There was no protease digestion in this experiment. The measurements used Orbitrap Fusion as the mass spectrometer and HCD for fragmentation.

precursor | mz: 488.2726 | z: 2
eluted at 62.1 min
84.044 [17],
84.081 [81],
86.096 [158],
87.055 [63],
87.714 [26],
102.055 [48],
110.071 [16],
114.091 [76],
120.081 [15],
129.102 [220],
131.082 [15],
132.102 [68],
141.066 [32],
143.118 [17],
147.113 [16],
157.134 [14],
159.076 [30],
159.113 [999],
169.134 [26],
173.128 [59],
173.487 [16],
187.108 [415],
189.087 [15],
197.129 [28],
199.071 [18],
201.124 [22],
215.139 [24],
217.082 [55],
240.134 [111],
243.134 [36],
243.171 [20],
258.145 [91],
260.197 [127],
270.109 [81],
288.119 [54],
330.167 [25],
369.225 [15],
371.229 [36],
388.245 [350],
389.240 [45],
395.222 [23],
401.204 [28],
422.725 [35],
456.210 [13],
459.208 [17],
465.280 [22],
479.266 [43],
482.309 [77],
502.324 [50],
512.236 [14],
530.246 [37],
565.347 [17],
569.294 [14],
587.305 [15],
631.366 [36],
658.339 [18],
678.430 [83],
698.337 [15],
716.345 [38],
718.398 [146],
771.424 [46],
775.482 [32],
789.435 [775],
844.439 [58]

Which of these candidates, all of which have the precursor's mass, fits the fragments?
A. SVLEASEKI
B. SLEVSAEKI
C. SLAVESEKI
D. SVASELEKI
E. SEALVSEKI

D.

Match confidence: high
Annotated peaks:
y1 132.10
y2 260.20
y3 389.24
y4 502.32
y5 631.37
y6 718.40
y7 789.44
y7++ 395.22
b2 187.11
b3 258.15
b6 587.31
b7 716.35
b8 844.44
b8++ 422.73
y1-H2O 114.09
y2-NH3 243.17
y3-H2O 371.23
y7-H2O 771.42
b3-H2O 240.13
b5-H2O 456.21
b6-H2O 569.29
b7-H2O 698.34
a2 159.11
p-H2O++ 479.27
AS-CO internal 131.08
AS-H2O internal 141.07
AS internal 159.08
SE-CO internal 189.09
SE-H2O internal 199.07
EL-CO internal 215.14
SE internal 217.08
EL internal 243.13
ASE-H2O internal 270.11
ASE internal 288.12
SEL internal 330.17
ASEL internal 401.20
SELE internal 459.21
imm. E-H2O 84.04
imm. K-NH3 84.08
imm. L/I 86.10
imm. E 102.06